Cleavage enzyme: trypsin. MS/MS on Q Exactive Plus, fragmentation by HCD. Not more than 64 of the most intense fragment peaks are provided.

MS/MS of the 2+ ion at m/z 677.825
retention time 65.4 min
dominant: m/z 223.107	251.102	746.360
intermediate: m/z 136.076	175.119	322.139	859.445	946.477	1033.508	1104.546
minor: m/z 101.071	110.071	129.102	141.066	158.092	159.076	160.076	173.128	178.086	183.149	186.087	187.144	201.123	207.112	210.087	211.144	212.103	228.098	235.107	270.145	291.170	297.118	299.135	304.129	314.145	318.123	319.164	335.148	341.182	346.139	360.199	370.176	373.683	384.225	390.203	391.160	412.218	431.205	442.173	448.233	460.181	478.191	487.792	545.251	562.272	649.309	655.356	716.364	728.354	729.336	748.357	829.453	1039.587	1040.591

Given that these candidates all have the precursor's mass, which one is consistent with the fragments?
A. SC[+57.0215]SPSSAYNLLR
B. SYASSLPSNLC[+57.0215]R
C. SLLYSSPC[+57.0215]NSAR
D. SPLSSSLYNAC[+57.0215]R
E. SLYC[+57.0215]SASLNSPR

Answer: B

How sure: 0.99
Annotated peaks: 175.119 = y1; 335.148 = y2; 448.233 = y3; 562.272 = y4; 649.309 = y5; 746.360 = y6; 373.683 = y6²⁺; 859.445 = y7; 946.477 = y8; 1033.508 = y9; 1104.546 = y10; 251.102 = b2; 322.139 = b3; 158.092 = y1-NH3; 318.123 = y2-NH3; 431.205 = y3-NH3; 545.251 = y4-NH3; 728.354 = y6-H2O; 729.336 = y6-NH3; 304.129 = b3-H2O; 391.160 = b4-H2O; 478.191 = b5-H2O; 223.107 = a2; 141.066 = int. AS-H2O; 159.076 = int. AS; 173.128 = int. SL-CO; 183.149 = int. LP-CO; 201.123 = int. SL; 207.112 = int. YA-CO; 211.144 = int. LP; 235.107 = int. YA; 299.135 = int. PSN; 412.218 = int. LPSN; 136.076 = Imm-Y